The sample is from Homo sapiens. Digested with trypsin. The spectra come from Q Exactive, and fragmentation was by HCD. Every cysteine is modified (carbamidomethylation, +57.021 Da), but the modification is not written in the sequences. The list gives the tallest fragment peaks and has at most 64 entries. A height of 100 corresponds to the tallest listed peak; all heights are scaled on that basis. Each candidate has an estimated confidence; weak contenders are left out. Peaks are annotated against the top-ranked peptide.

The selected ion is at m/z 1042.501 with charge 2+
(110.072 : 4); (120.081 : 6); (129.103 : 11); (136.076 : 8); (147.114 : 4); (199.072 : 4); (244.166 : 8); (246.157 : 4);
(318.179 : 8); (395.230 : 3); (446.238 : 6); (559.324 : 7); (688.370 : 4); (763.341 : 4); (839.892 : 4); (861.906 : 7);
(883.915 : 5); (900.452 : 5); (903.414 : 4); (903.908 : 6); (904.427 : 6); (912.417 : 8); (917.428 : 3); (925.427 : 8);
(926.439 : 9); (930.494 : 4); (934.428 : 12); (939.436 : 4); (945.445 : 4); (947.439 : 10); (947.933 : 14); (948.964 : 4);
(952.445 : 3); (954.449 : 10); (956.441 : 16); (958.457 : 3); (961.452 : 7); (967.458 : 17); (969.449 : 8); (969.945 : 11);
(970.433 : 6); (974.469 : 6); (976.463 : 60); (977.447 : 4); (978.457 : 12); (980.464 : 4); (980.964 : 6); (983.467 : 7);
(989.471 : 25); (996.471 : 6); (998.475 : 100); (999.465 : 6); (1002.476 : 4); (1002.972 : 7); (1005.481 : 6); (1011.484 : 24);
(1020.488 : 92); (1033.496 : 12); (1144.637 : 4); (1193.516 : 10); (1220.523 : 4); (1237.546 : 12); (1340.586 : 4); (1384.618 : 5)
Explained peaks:
147.11	y1 +K
318.18	y3 +GN
446.24	y4 +Q
559.32	y5 +L
688.37	y6 +E
1237.55	y11
1384.62	y12 +F
129.10	y1-H2O
1220.52	y11-NH3
1033.50	precursor-H2O++
120.08	imm. F
Top hit: STPTLTVFPPSTEELQGNK with a calcium ion in place of two protons (+37.947 Da) (unlocalised)
Match confidence: tentative
Alternative assignments: n/a
Neutral mass: 2082.987 Da